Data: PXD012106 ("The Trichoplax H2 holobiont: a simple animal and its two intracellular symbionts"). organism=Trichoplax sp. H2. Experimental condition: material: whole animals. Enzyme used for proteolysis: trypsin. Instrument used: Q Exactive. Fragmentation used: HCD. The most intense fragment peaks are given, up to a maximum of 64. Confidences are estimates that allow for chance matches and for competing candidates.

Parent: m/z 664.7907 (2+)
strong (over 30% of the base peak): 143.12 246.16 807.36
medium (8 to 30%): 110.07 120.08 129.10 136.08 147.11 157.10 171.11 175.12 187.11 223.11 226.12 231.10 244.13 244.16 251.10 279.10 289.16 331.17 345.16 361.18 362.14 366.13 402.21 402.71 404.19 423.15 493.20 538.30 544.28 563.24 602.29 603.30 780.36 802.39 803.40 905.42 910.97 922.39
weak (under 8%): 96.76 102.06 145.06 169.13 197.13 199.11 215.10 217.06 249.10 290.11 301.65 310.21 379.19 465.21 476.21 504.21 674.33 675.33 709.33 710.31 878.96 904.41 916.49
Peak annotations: 175.12 [y1 +R], 246.16 [y2 +A], 361.18 [y3 +D], 476.21 [y4 +D], 563.24 [y5 +S], 710.31 [y6 +F], 807.36 [y7 +P], 404.19 [y7++], 922.39 [y8 +D], 157.10 [b2 +VG], 244.13 [b3 +S], 226.12 [b3-H2O], 504.21 [b5-H2O], 129.10 [a2], 145.06 [int. GS], 223.11 [int. SY-CO], 251.10 [int. SY], 279.10 [int. YD], 366.13 [int. SYD], 423.15 [int. GSYD], 120.08 [imm F], 136.08 [imm Y]
Top hit: VGSYDPFSDDAR
P(correct): 99%
Also possible: none close
PTMs: none
Formula: C57H81N15O22
Theoretical neutral mass: 1327.5681 Da
Precursor error: -0.9 ppm
Share of listed intensity explained: 51%
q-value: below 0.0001
Precursor neutral mass: 1327.567 Da
Order not shown by the fragments: V1-G2